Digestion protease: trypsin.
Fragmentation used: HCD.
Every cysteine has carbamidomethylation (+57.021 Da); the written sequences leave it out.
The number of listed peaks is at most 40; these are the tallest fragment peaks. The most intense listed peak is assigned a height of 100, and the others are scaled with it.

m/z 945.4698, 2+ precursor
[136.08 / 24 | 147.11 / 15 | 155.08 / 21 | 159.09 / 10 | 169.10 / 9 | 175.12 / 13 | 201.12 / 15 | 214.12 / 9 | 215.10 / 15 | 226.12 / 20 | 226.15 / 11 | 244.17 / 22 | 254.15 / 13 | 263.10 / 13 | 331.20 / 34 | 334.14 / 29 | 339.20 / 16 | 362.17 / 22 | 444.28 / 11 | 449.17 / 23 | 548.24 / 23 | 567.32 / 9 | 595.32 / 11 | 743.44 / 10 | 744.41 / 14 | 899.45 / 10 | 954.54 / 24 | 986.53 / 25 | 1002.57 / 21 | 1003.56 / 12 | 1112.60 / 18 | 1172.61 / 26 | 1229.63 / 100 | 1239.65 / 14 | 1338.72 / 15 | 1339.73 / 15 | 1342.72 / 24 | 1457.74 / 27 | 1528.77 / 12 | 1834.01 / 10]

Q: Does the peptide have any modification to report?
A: No, none.

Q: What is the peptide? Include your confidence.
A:
#1 VDFADIGWNEWIISPK [very likely]

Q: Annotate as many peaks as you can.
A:
1229.63 y10
331.20 y3
334.14 int. DFA
1457.74 y12
1172.61 y9
986.53 y8
1342.72 y11
548.24 b5
449.17 int. DFAD
362.17 b3
244.17 y2
201.12 int. IS
215.10 b2
147.11 y1
263.10 int. DF
1528.77 y13
444.28 y4
226.15 y2-H2O
159.09 immonium W
743.44 y6

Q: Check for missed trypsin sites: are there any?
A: The peptide contains none.

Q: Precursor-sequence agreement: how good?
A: -5.8 ppm, based on a calculated m/z of 945.4753.